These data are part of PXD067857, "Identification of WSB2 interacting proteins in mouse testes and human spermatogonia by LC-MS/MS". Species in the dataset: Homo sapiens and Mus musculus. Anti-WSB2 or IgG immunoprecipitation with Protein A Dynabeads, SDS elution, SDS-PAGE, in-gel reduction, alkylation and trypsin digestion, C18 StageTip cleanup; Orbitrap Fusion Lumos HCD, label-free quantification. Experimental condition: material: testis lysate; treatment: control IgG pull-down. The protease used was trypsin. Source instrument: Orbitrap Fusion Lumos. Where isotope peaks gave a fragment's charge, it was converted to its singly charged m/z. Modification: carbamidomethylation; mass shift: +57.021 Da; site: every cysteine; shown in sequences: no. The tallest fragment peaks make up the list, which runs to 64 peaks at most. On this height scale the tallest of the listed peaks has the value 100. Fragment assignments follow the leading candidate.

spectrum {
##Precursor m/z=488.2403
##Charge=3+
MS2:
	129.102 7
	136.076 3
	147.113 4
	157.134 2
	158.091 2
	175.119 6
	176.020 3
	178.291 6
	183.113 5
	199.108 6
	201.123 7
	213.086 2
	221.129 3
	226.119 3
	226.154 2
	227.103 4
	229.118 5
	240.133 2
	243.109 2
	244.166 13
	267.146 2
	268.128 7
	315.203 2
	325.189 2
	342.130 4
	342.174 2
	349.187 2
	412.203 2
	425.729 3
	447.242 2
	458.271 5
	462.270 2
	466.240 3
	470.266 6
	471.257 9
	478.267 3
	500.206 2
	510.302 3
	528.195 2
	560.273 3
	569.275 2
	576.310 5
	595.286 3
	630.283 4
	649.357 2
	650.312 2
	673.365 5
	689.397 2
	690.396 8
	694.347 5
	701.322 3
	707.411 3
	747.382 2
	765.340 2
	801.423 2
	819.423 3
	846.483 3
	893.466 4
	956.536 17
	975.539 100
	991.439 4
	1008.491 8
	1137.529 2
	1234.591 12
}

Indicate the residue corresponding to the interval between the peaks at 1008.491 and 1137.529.
The spacing comes out at 129.038. That corresponds to glutamate (E), residue mass 129.043.

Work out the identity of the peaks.
129.102: y1-H2O | 136.076: imm Y | 147.113: y1 | 201.123: a2 | 226.154: y2-H2O | 229.118: b2 | 244.166: y2 | 315.203: y3 | 342.130: internal DPE | 412.203: y11(3+) | 447.242: y8(2+) | 478.267: y4 | 528.195: internal PEDGE | 560.273: y10-H2O(2+) | 569.275: y10(2+) | 689.397: y6-H2O | 707.411: y6 | 819.423: y7-NH3 | 893.466: y8 | 1008.491: y9 | 1137.529: y10 | 1234.591: y11

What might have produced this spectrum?
#1 IDPEDGETKYAPK	0.99